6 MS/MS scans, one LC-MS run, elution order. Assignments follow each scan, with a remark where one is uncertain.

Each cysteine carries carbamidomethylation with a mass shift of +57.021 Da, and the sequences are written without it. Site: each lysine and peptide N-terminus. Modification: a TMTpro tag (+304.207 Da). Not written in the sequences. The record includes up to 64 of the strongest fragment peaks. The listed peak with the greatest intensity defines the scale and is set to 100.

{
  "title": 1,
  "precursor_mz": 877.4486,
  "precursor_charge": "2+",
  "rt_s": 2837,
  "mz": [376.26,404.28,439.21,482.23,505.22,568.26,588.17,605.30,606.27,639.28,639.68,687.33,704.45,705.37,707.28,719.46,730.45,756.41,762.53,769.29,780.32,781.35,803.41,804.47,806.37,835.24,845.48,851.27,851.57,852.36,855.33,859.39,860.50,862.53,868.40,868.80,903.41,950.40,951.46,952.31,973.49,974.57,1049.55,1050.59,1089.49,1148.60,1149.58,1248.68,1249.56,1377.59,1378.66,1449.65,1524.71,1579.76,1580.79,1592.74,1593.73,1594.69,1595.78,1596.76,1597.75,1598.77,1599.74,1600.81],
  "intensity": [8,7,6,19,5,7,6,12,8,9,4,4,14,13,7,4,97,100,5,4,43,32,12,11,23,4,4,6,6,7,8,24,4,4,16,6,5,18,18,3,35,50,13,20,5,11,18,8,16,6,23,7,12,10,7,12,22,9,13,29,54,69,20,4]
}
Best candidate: AECDAVVVGSGTQR with an M+1 precursor (prob. 0.98)
Interpreted peaks: y(3)+ (404.28), y(6)+ (605.30), y(7)+ (704.45), y(8)+ (803.41), y(10)+ (973.49), y(12)+ (1248.68), y(13)+ (1377.59), b(1)+ (376.26), b(2)+ (505.22), b(4)+ (780.32), b(5)+ (851.27), b(6)+ (950.40), b(7)+ (1049.55), b(8)+ (1148.60), y(6)-NH3+ (588.17), y(7)-NH3+ (687.33)

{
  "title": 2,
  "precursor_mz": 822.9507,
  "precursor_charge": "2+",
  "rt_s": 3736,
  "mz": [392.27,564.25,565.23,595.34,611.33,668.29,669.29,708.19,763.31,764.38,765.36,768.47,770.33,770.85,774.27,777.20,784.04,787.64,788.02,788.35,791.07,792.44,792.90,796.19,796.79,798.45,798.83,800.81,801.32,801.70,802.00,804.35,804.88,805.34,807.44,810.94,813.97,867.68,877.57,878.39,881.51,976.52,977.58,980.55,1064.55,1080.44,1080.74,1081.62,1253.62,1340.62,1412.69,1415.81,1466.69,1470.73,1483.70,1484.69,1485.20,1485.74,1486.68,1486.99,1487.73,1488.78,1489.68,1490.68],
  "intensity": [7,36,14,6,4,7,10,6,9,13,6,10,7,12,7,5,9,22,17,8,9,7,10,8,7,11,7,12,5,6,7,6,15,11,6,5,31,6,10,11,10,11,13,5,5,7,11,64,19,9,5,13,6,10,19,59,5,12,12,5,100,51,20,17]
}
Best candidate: SGDTVLVSSGVYR with an M+1 precursor (prob. 0.40)
Interpreted peaks: y(6)+ (668.29), y(10)+ (1080.74), b(1)+ (392.27), b(3)+ (564.25), b(5)+ (764.38), b(6)+ (877.57), b(7)+ (976.52), b(3)+ isotope (565.23), b(5)+ isotope (765.36)

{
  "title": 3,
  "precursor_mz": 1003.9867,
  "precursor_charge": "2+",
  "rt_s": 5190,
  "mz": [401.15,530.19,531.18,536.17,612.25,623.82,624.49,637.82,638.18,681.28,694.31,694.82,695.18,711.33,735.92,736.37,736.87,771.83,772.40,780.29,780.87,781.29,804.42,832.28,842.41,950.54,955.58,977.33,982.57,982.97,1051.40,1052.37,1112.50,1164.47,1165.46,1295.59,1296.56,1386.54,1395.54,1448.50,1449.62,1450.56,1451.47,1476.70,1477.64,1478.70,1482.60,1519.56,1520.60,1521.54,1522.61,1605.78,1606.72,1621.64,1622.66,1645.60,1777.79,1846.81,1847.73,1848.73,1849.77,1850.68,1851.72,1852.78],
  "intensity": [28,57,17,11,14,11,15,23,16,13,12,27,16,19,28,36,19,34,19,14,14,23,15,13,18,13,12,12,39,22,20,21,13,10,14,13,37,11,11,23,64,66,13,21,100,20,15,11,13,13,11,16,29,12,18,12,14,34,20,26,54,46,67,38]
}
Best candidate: GYSVMLGYWDEPER with an M+1 precursor (prob. 0.80)
Interpreted peaks: y(3)+ (401.15), y(4)+ (530.19), y(8)+ (1051.40), y(9)+ (1164.47), y(10)+ (1295.59), b(3)+ (612.25), b(4)+ (711.33), b(5)+ (842.41), b(6)+ (955.58), b(10)+ (1476.70), b(11)+ (1605.78), y(7)-NH3+ (977.33), y(4)+ isotope (531.18)

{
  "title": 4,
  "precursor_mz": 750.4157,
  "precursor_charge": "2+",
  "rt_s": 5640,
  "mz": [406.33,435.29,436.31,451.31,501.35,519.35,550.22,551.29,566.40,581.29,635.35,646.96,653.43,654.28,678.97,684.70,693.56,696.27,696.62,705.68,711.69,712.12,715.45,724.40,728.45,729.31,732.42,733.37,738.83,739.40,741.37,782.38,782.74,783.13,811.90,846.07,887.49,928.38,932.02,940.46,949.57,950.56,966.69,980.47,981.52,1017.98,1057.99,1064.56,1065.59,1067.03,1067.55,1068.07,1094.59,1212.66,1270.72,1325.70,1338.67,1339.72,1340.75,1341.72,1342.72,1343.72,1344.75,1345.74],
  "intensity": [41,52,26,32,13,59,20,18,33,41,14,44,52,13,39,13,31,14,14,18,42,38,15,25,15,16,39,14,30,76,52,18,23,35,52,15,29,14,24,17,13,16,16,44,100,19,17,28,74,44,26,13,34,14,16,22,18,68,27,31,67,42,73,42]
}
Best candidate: TIPGFEDFLR with an M+1 precursor (prob. 0.65)
Interpreted peaks: y(3)+ (435.29), y(4)+ (550.22), y(8)+ (980.47), b(1)+ (406.33), b(2)+ (519.35), b(6)+ (949.57), b(7)+ (1064.56), b(2)-H2O+ (501.35)

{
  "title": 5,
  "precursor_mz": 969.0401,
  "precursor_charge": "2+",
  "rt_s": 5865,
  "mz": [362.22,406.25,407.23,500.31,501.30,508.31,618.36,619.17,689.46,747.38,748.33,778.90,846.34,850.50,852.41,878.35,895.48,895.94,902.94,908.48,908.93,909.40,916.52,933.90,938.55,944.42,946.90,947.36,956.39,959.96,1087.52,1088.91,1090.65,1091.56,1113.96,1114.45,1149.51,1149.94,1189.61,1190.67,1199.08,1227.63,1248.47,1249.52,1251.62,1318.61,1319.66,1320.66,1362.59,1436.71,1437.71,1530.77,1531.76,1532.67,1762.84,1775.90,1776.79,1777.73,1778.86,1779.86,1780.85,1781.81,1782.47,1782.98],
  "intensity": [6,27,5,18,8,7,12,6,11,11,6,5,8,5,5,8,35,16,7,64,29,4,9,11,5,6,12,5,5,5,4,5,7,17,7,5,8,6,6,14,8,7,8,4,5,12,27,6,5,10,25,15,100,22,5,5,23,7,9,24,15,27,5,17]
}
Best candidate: TPDEVGALYADLVLR with an M+1 precursor (prob. 0.75)
Interpreted peaks: y(4)+ (500.31), y(10)+ (1090.65), y(11)+ (1189.61), y(12)+ (1318.61), y(14)+ (1530.77), b(1)+ (406.25), b(3)+ (618.36), b(4)+ (747.38), b(5)+ (846.34), b(8)+ (1087.52), b(11)+ (1436.71), y(9)-H2O++ (508.31), b(7)-H2O+ (956.39), b(12)-H2O+ (1531.76), b(1)+ isotope (407.23), y(4)+ isotope (501.30), b(3)+ isotope (619.17), b(4)+ isotope (748.33), b(12)-H2O+ isotope (1532.67)

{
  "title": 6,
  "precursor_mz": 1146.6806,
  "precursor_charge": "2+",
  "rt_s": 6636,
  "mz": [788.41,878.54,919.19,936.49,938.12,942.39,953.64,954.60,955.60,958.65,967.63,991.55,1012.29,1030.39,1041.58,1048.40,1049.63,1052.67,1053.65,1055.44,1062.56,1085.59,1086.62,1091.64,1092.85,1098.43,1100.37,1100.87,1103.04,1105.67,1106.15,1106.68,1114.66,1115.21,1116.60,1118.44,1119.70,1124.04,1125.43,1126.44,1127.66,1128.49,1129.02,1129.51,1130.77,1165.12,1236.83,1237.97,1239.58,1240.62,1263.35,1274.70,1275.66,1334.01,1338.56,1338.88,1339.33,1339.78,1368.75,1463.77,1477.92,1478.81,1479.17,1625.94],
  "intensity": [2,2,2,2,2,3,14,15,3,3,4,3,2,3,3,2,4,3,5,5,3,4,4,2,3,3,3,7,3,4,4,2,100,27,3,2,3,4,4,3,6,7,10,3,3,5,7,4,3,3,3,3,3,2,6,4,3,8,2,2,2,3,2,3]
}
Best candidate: NTM[+15.9949]FGALALVPLSGVVLLR with an M+1 precursor (prob. 0.65)
Interpreted peaks: y(9)+ (953.64), y(10)+ (1052.67), y(12)+ (1236.83), y(15)+ (1477.92), b(6)+ (942.39), b(7)+ (1055.44), b(9)+ (1239.58), b(10)+ (1338.88), y(12)+ isotope (1237.97)

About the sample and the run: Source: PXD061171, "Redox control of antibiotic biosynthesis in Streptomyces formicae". The material is from Streptomyces formicae. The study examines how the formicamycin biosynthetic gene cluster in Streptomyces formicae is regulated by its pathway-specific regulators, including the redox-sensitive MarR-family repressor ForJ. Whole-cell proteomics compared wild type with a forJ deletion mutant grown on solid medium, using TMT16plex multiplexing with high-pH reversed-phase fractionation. Recorded for this sample: material: whole-cell biomass; medium: SFM agar; time: 5 days growth. Digest: trypsin. The spectra come from Orbitrap Eclipse, and fragmentation was by CID. Fragment m/z values are accurate only to about 0.5.